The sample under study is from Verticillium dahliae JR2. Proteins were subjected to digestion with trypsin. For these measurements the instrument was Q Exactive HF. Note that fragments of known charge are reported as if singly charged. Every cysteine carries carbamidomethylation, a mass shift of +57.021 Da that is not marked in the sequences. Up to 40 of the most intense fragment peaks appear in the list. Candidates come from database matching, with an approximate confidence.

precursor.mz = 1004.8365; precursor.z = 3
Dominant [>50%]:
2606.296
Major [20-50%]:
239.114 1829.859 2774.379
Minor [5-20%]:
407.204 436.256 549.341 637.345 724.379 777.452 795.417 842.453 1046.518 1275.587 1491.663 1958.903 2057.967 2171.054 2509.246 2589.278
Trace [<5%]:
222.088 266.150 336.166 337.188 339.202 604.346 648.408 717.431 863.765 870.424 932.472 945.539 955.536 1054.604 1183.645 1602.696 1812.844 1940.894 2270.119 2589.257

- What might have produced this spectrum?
  THPAPPAAVIVEPIQSEGGDNHASPAFFR
Chance of being right: 0.99

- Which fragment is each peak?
  637.345: y5+; 724.379: y6+; 795.417: y7+; 932.472: y8+; 1046.518: y9+; 1275.587: y12+; 1491.663: y14+; 1829.859: y17+; 1958.903: y18+; 2057.967: y19+; 2171.054: y20+; 2270.119: y21+; 2509.246: y24+; 2606.296: y25+; 2774.379: y27+; 239.114: b2+; 336.166: b3+; 407.204: b4+; 842.453: b9+; 955.536: b10+; 1054.604: b11+; 1183.645: b12+; 1602.696: y15-NH3+; 1812.844: y17-NH3+; 1940.894: y18-H2O+; 2589.278: y25-NH3+; 266.150: internal PAP; 337.188: internal APPA; 339.202: internal PIQ; 436.256: internal PPAAV; 549.341: internal PPAAVI